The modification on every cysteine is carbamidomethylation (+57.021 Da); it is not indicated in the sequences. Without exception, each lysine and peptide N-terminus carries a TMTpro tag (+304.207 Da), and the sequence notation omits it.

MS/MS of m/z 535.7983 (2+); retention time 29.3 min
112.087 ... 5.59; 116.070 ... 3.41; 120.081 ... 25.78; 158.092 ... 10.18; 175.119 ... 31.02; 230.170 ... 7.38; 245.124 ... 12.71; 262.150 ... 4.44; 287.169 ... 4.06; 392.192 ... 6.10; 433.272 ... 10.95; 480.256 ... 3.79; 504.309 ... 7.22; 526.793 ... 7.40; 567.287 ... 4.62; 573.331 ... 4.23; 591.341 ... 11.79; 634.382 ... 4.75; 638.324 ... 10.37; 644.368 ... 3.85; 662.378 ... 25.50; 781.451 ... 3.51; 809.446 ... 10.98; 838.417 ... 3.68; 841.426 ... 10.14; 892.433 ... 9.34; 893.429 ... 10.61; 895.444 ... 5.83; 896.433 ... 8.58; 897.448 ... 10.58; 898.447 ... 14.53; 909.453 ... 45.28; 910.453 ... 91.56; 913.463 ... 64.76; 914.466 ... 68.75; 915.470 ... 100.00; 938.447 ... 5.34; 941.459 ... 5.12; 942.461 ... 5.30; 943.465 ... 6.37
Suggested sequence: QASAFSR
Chance of being right: 0.99
Modified residues: only the fixed ones
Formula: C40[13C]7H76N12[15N]2O14
Monoisotopic mass: 1069.5841 Da
Mass error: -1.9 ppm
Matched intensity: 30%
Bond coverage: 6 of 6
Species: Homo sapiens
Order not shown by the fragments: none
Identified fragments:
y1	175.119
y2	262.150
y4	480.256
y5	567.287
y6	638.324
b1	433.272
b2	504.309
b3	591.341
b4	662.378
b5	809.446
y1-NH3	158.092
y2-NH3	245.124
y3-NH3	392.192
b3-H2O	573.331
b4-H2O	644.368
a4	634.382
a5	781.451
precursor-H2O(2+)	526.793
immonium R-NH3	112.087
immonium F	120.081

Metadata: Biological source: Homo sapiens. Proteins were cut into peptides with trypsin. Note that the data were acquired on Orbitrap Exploris 480 with HCD fragmentation.